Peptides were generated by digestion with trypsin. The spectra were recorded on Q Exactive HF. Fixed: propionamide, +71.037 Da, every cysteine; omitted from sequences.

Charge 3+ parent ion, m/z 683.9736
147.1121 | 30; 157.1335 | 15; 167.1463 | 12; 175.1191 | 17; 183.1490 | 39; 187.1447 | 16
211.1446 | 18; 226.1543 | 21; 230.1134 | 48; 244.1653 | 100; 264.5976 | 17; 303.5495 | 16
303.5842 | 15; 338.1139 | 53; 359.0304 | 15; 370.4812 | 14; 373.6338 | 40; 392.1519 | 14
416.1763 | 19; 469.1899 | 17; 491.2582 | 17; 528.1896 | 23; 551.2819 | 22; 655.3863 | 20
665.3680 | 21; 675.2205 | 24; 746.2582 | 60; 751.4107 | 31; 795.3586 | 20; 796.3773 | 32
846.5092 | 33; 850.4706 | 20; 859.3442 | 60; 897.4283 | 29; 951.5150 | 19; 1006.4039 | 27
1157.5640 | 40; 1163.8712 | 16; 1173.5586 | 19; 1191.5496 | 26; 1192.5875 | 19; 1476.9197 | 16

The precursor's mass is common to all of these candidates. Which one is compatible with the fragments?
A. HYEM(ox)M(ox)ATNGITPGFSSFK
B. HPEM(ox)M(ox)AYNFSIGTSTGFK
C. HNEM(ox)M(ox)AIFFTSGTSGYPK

Choice C, HNEM(ox)M(ox)AIFFTSGTSGYPK. How many b and y ions match? 1 for A, 1 for B and 14 for C.

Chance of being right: 99%
Peak annotations:
147.1121 y1
226.1543 y2-H2O
244.1653 y2
264.5976 b4^2+
338.1139 b5^2+
373.6338 b6^2+
528.1896 b4
551.2819 y5
675.2205 b5
746.2582 b6
796.3773 y8
859.3442 b7
897.4283 y9
1006.4039 b8
1173.5586 y11-H2O
1191.5496 y11